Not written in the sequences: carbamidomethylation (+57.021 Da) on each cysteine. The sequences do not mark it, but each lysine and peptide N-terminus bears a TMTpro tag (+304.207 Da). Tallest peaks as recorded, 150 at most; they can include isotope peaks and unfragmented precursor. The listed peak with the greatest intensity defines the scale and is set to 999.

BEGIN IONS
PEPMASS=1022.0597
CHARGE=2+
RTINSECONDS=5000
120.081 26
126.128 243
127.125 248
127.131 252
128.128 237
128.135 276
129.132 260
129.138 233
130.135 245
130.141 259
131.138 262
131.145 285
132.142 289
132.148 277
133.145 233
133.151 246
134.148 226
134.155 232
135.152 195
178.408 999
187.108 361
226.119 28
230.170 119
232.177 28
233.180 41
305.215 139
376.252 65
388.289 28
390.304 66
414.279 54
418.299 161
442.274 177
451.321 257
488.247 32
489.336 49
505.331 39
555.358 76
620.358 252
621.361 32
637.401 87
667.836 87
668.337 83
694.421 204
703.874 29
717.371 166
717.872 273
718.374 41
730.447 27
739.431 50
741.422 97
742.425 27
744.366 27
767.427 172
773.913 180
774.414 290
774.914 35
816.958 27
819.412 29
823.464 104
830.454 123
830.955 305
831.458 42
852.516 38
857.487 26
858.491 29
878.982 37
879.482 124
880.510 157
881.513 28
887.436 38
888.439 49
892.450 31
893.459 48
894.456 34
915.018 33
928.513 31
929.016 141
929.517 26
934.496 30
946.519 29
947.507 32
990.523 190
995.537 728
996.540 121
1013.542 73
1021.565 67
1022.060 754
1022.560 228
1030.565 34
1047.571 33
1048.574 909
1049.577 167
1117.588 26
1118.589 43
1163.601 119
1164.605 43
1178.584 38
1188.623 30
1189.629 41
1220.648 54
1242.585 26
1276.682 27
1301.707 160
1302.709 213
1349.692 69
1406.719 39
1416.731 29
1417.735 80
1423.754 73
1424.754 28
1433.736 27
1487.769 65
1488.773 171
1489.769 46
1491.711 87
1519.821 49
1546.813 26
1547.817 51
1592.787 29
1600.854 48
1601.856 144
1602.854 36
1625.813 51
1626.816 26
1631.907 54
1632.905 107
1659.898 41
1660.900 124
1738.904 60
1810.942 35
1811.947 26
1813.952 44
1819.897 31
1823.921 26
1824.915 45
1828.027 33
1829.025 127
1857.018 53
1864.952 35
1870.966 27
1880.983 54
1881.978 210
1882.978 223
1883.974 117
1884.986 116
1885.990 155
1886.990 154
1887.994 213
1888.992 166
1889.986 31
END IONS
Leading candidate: LSDFIDPQEGWK (prob. 99%)
Mods: only the fixed ones
Chemical formula: C82[13C]14H145N17[15N]4O27
Precursor error: +3.8 ppm
Explained intensity: 53%
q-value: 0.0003
From protein: Interleukin-1 receptor-associated kinase 4 (IRAK4, Q9NWZ3)
Position in protein: 22-33
Neutral mass: 2042.105 Da
Labelled peaks: [(451.321, "y1"), (637.401, "y2"), (694.421, "y3"), (823.464, "y4"), (1048.574, "y6"), (1163.601, "y7"), (1276.682, "y8"), (1423.754, "y9"), (1625.813, "y11"), (418.299, "b1"), (505.331, "b2"), (620.358, "b3"), (767.427, "b4"), (880.510, "b5"), (995.537, "b6"), (1220.648, "b8"), (1349.692, "b9"), (1406.719, "b10"), (1592.787, "b11"), (934.496, "y5-NH3"), (1030.565, "y6-H2O"), (703.874, "y9-NH3^2"), (390.304, "a1"), (739.431, "a4"), (852.516, "a5"), (1013.542, "prec-NH3^2"), (1022.060, "prec^2"), (120.081, "imm. F"), (305.215, "tag ion"), (126.128, "reporter ion"), (127.125, "reporter ion"), (127.131, "reporter ion"), (128.128, "reporter ion"), (128.135, "reporter ion"), (129.132, "reporter ion"), (129.138, "reporter ion"), (130.135, "reporter ion"), (130.141, "reporter ion"), (131.138, "reporter ion"), (131.145, "reporter ion"), (132.142, "reporter ion"), (132.148, "reporter ion"), (133.145, "reporter ion"), (133.151, "reporter ion"), (134.148, "reporter ion"), (134.155, "reporter ion"), (135.152, "reporter ion"), (621.361, "b3 iso1"), (881.513, "b5 iso1"), (996.540, "b6 iso1"), (1022.560, "prec^2 iso1"), (1049.577, "y6 iso1"), (1164.605, "y7 iso1"), (1424.754, "y9 iso1"), (1626.816, "y11 iso1")]

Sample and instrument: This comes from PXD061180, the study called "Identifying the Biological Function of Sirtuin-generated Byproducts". Species sampled: Homo sapiens. The sample: strain: HCT116; material: cell lysate; extract: soluble fraction after 48-58 °C heat gradient; multiplexed treatments: water control, O-acetyl-ADP-ribose, ADP-ribose, nicotinamide, NAD, AMP (1 mM each). The digesting enzyme was trypsin. Spectra were acquired by HCD fragmentation; the instrument was Orbitrap Fusion Lumos.